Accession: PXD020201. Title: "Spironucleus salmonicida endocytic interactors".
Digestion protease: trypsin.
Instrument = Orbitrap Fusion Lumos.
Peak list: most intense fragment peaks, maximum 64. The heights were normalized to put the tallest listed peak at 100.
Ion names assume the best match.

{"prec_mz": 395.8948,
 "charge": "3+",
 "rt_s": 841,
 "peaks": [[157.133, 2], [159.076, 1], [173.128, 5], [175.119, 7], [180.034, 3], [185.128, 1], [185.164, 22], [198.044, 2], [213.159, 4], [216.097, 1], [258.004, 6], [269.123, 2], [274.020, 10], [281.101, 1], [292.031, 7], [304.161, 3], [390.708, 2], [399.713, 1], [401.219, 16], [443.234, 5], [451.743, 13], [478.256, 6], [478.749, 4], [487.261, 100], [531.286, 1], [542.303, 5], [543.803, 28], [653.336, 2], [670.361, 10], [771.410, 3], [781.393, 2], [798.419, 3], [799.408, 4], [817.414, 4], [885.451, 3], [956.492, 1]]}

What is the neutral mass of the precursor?
The value is 1184.663 Da, the product of (m/z − 1.00728) and 3.

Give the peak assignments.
{"y1 +R": 175.119, "y2 +E": 304.161, "y7 2+": 451.743, "y8 2+ +A": 487.261, "y9 2+ +I": 543.803, "b2 +VI": 213.159, "y3-NH3": 443.234, "y4-NH3": 542.303, "y5-NH3": 670.361, "y6-NH3": 798.419, "y6-NH3 2+": 399.713, "y7-NH3": 885.451, "y8-NH3": 956.492, "y8-H2O 2+": 478.256, "y8-NH3 2+": 478.749, "a2": 185.164, "internal-IA-CO": 157.133, "internal-AS": 159.076, "internal-IA": 185.128, "internal-SQ": 216.097}

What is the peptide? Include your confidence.
VIASQQVRER (very strong)

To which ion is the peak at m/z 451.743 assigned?
The signal at m/z 451.743 is annotated y7 2+: the last 7 residues (SQQVRER), charge 2+.